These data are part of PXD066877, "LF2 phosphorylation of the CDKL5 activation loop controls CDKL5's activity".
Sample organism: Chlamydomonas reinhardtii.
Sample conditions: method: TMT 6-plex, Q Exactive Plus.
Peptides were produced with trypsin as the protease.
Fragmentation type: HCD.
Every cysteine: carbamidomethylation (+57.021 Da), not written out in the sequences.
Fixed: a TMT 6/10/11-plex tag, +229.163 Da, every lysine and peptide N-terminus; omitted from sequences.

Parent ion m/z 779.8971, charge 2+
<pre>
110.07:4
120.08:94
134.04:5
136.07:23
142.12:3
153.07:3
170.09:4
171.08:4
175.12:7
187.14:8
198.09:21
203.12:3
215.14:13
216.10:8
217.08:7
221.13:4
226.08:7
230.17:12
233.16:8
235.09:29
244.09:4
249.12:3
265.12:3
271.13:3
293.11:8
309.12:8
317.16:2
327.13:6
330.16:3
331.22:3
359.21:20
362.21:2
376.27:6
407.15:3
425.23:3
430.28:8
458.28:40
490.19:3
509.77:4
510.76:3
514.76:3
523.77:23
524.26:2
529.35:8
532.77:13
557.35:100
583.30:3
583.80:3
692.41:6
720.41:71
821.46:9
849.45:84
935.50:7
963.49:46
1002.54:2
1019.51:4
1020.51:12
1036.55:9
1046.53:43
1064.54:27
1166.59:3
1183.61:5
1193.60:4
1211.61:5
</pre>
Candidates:
1) EVVYENTFITD (almost certain)
Intensity explained: 84%
Backbone bonds with an ion: 10 of 10
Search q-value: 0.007
Protein: Mr19,000 outer arm dynein light chain (CHLRE_12g527750v5, O04355)
Cleavage: one end was not made by the enzyme
Residues whose order the peaks leave open: none
Fragment ions:
120.08,immonium F
134.04,y1
136.07,immonium Y
187.14,internal-IT-CO
198.09,internal-NT-H2O
215.14,internal-IT
216.10,internal-NT
217.08,y2-H2O
221.13,internal-TF-CO
226.08,internal-EN-H2O
230.17,cleaved tag
235.09,y2
244.09,internal-EN
249.12,internal-TF
265.12,internal-YE-CO
293.11,internal-YE
330.16,y3-H2O
331.22,a1
359.21,b1
362.21,internal-VVY
407.15,internal-YEN
430.28,a2
458.28,b2
529.35,a3
557.35,b3
692.41,a4
720.41,b4
821.46,a5
849.45,b5
935.50,a6
963.49,b6
1036.55,a7
1046.53,b7-H2O
1064.54,b7
1183.61,a8
1193.60,b8-H2O
1211.61,b8